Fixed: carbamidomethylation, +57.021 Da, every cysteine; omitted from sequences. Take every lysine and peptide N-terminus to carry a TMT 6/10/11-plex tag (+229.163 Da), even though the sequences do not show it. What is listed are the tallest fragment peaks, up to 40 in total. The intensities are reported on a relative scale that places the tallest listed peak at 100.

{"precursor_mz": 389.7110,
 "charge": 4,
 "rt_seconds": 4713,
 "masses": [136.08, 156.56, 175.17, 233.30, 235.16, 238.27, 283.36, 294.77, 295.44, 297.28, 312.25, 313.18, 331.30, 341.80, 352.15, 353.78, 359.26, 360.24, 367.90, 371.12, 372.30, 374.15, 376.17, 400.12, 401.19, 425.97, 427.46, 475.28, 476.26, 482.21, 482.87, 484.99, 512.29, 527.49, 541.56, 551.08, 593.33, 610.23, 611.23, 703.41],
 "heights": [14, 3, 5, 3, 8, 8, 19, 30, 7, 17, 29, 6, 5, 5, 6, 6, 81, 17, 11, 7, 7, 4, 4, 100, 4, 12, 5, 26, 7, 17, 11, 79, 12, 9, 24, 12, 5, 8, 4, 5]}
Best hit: EPHLFDIYHR
Match probability: 99%
PTMs: only the fixed ones
Elemental formula: C70[13C]4H107N18[15N]O18
Calculated monoisotopic mass: 1554.8146 Da
Mass error: +0.2 ppm
Share of listed intensity explained: 81%
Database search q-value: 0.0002
Source protein: Ribosomal RNA-processing protein 8 (PAPYR_6033, A0ABQ8UG42)
Taxon: Paratrimastix pyriformis
Observed mass: 1554.815 Da
Matched peaks:
mz,ion
136.08,immonium Y
175.17,y1
238.27,y3++
294.77,y4++
297.28,b3++
312.25,y2
331.30,a1
352.15,y5++
353.78,b4++
359.26,b1
360.24,b1 isotope
367.90,y8+++
400.12,y9+++
425.97,y6++
427.46,b5++
475.28,y3
476.26,y3 isotope
482.21,y7++
484.99,b6++
541.56,b7++
551.08,y8++
593.33,b3
703.41,y5

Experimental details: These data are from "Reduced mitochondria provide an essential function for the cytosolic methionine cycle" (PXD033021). Source organism: Paratrimastix pyriformis. Digested with trypsin. The instrument was Orbitrap Fusion, and the fragmentation method was CID. Expect fragment mass errors of up to 0.5 m/z.